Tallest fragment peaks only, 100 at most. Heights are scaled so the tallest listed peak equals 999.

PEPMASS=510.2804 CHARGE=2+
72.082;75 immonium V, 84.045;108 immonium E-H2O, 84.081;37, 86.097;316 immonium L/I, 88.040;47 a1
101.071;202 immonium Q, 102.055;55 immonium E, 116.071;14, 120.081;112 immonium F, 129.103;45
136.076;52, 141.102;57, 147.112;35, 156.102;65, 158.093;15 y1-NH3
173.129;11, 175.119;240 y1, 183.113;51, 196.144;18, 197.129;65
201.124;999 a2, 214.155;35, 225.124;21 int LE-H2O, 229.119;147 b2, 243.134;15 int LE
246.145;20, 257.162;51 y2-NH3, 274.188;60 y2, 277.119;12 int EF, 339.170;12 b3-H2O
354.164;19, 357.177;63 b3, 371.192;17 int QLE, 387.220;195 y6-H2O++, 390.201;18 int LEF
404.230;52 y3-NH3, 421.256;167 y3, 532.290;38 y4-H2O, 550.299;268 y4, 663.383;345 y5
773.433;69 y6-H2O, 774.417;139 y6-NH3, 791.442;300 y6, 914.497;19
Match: DIQLEFVR
Match confidence: firm
Modified residues: none; Precursor mass error: +1.5 ppm; Matched intensity: 88%; From protein: Dolichyl-diphosphooligosaccharide--protein glycosyltransferase 48 kDa subunit (DPMN_119533, A0A9D4GLX7); Residues: 331-338; Neutral mass: 1018.546 Da; Order not fixed by the main ion series: D1-I2

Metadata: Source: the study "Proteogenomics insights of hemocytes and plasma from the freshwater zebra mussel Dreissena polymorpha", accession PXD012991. Sample species: Dreissena polymorpha. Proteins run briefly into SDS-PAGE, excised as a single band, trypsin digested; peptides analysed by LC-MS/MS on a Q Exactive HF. Digested with trypsin.